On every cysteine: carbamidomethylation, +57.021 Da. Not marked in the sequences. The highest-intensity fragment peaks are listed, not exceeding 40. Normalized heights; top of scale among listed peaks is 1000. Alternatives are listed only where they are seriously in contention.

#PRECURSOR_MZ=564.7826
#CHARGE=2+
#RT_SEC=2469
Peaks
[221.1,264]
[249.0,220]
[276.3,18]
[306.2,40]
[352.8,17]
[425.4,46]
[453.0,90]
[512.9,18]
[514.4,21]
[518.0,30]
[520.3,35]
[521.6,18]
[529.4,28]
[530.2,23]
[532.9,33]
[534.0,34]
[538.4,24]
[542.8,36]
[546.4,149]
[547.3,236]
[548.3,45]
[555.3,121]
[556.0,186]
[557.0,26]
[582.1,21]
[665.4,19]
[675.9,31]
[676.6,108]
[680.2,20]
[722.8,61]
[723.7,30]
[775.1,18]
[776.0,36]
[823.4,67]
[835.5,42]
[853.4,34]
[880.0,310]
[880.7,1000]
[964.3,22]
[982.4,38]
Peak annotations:
m/z 276.3: y2
m/z 547.3: y5
m/z 676.6: y6
m/z 823.4: y7
m/z 880.7: y8
m/z 514.4: y9 2+
m/z 249.0: b2
m/z 306.2: b3
m/z 453.0: b4
m/z 582.1: b5
m/z 853.4: b8
m/z 982.4: b9
m/z 529.4: y5-H2O
m/z 835.5: b8-H2O
m/z 221.1: a2
m/z 425.4: a4
m/z 556.0: prec-H2O 2+
m/z 548.3: y5 13C
ID: TFGFQ(+0.98)TAVEK
ID confidence: 98%
Modified residues: deamidation on Q5 | Explained intensity: 69% | Cleavages seen: 7 of 9 | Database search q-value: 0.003 | Protein: ATP-dependent 6-phosphofructokinase (pfk, O15648) | Measured neutral mass: 1127.551 Da | Order not shown by the fragments: T6-V8

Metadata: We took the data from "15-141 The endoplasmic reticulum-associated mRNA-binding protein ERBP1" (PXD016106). Taxon: Trypanosoma brucei. The study characterises the Trypanosoma brucei ER-associated mRNA-binding protein ERBP1. Proteins co-purifying with TAP-tagged ERBP1 from bloodstream-form cells were identified by LC-MS in three independent experiments, with TAP-GFP cell lines as control. The proteins had been digested by trypsin. Instrument: LTQ Orbitrap; fragmentation: CID. Fragment m/z values are accurate only to about 0.5.